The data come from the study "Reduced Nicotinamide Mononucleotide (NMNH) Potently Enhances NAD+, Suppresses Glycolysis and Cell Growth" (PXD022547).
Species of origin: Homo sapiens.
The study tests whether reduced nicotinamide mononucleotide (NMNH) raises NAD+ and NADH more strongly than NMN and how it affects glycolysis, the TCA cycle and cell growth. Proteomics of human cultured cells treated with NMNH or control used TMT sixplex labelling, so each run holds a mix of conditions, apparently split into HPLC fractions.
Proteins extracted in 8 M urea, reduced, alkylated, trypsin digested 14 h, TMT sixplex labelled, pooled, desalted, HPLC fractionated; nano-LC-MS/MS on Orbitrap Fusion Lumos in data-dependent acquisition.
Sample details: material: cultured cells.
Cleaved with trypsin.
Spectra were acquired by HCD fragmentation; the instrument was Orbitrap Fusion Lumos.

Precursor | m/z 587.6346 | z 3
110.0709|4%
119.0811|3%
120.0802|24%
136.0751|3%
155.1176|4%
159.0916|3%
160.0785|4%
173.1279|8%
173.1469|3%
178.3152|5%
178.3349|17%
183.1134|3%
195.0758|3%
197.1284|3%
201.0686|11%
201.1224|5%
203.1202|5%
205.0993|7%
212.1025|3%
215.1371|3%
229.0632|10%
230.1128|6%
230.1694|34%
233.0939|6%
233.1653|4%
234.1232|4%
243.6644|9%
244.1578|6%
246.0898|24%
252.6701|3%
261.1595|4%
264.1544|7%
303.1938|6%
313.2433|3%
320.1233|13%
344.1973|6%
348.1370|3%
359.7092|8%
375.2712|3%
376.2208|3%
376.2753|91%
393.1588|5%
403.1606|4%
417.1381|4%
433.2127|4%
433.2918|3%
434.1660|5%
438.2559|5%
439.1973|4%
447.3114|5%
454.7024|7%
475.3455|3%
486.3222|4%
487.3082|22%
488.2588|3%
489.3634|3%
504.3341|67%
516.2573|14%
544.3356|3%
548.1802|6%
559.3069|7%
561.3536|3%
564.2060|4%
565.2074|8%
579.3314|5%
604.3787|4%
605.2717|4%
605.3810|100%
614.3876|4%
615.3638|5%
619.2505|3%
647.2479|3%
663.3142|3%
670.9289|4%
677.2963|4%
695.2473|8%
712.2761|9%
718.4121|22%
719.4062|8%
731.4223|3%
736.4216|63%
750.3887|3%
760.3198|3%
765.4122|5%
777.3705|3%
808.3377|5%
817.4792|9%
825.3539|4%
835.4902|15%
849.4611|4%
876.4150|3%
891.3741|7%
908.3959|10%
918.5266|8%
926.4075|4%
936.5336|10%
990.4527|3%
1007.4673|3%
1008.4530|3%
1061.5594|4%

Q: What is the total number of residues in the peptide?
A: Length: 13 residues.

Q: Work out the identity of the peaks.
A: 376.2753 [y1]; 504.3341 [y2]; 252.6701 [y2²⁺]; 605.3810 [y3]; 303.1938 [y3²⁺]; 736.4216 [y4]; 835.4902 [y5]; 936.5336 [y6]; 246.0898 [b2]; 393.1588 [b3]; 565.2074 [b5]; 712.2761 [b6]; 825.3539 [b7]; 926.4075 [b8]; 486.3222 [y2-H2O]; 487.3082 [y2-NH3]; 244.1578 [y2-NH3²⁺]; 718.4121 [y4-H2O]; 359.7092 [y4-H2O²⁺]; 817.4792 [y5-H2O]; 918.5266 [y6-H2O]; 229.0632 [b2-NH3]; 548.1802 [b5-NH3]; 695.2473 [b6-NH3]; 808.3377 [b7-NH3]; 908.3959 [b8-H2O]; 1007.4673 [b9-H2O]; 1008.4530 [b9-NH3]; 173.1279 [internal-TV-CO]; 183.1134 [internal-TV-H2O]; 197.1284 [internal-LT-H2O]; 201.1224 [internal-TV]; 205.0993 [internal-MT-CO]; 212.1025 [internal-TQ-H2O]; 215.1371 [internal-LT]; 230.1128 [internal-TQ]; 233.0939 [internal-MT]; 233.1653 [internal-FL-CO]; 261.1595 [internal-FL]; 320.1233 [internal-FGD]; 433.2127 [internal-TVMT]; 434.1660 [internal-NFGD]; 120.0802 [immonium F]; 230.1694 [cleaved tag]

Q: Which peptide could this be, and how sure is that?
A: MNFGDFLTVMTQK[TMT6plex]
Conf.: 99%

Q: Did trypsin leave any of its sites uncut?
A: Missed cleavages: none.